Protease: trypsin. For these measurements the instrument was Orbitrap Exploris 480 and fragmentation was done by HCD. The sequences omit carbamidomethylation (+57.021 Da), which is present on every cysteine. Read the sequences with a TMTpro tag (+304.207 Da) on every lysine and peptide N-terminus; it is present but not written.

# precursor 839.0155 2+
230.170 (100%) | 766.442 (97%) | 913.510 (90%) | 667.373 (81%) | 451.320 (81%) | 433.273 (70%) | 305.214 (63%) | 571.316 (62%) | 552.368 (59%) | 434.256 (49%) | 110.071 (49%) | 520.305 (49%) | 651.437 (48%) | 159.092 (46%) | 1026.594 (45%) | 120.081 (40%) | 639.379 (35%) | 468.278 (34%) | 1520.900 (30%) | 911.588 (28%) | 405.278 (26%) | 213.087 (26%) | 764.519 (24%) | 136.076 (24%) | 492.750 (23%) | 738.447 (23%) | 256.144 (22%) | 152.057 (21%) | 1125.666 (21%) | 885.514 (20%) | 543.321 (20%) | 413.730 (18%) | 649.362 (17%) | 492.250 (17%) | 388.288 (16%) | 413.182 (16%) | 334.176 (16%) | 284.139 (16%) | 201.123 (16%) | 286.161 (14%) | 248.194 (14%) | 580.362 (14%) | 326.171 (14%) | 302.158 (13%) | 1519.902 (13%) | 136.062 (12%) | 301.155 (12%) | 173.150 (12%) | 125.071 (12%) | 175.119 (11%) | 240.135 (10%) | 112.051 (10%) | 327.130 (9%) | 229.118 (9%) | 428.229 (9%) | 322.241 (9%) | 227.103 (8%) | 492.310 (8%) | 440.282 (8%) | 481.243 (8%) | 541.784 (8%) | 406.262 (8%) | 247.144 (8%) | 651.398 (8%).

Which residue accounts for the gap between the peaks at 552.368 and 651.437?
A residue mass of 99.068, that of valine (V), matches the observed gap of 99.069.

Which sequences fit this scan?
- QSFVFIVTK (prob. 99%)

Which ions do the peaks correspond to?
766.442 = b4; 913.510 = b5; 667.373 = b3; 451.320 = y1; 433.273 = b1; 305.214 = whole tag; 552.368 = y2; 520.305 = b2; 651.437 = y3; 1026.594 = b6; 120.081 = imm. F; 639.379 = a3; 911.588 = y5; 405.278 = a1; 764.519 = y4; 738.447 = a4; 1125.666 = b7; 885.514 = a5; 649.362 = b3-H2O; 334.176 = int. SFV; 201.123 = int. VT; 492.310 = a2; 481.243 = int. SFVF; 247.144 = int. FV

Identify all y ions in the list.
y1, y2, y3, y4 and y5.

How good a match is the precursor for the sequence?
Expected m/z 839.0152; deviation +0.4 ppm.